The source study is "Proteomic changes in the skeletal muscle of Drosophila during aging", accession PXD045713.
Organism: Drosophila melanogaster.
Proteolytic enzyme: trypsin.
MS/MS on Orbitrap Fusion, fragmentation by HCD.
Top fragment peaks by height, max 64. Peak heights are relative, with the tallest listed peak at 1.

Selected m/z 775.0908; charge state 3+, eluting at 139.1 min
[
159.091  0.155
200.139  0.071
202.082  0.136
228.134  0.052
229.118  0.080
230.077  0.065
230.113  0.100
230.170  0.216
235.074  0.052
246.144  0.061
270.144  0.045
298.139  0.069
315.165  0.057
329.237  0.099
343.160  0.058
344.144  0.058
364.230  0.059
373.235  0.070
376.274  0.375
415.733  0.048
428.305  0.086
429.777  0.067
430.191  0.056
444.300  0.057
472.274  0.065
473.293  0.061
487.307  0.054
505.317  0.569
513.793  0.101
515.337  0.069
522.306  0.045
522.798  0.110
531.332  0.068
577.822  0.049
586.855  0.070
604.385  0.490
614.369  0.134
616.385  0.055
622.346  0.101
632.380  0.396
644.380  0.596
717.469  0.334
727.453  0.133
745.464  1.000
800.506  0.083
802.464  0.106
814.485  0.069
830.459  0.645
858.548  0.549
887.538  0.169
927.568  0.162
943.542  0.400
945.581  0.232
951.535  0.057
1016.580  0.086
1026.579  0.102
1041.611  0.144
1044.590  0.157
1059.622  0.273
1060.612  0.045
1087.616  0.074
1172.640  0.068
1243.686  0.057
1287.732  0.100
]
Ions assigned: 159.091 is imm. W; 229.118 is VE internal; 230.113 is TQ internal; 230.170 is intact tag; 235.074 is SM[Oxidation] internal; 329.237 is b1; 376.274 is y1; 428.305 is b2; 430.191 is TQAE internal; 487.307 is y2-H2O; 505.317 is y2; 515.337 is b3; 604.385 is y3; 616.385 is a4; 644.380 is b4; 717.469 is y4; 800.506 is y5-CH4SO; 802.464 is a5; 830.459 is b5; 887.538 is y6-CH4SO; 943.542 is b6; 951.535 is y6; 1016.580 is y7-CH4SO; 1026.579 is b7-H2O; 1044.590 is b7; 1087.616 is y8-CH4SO; 1172.640 is b8; 1243.686 is b9
Ranked matches:
- [TMT6plex]-VVSEWLTQAESM[Oxidation]LVEK[TMT6plex] (very strong, 99%)
PTMs: a TMT 6/10/11-plex tag on the N-terminus, oxidation on M12 and a TMT 6/10/11-plex tag on K16
Formula: C98[13C]8H173N21[15N]2O32S
Calculated mass: 2322.2547 Da
Bond coverage: 14 of 15
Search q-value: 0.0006
Organism: Drosophila melanogaster
Neutral mass: 2322.251 Da
Residues the ladder does not order: S11-M12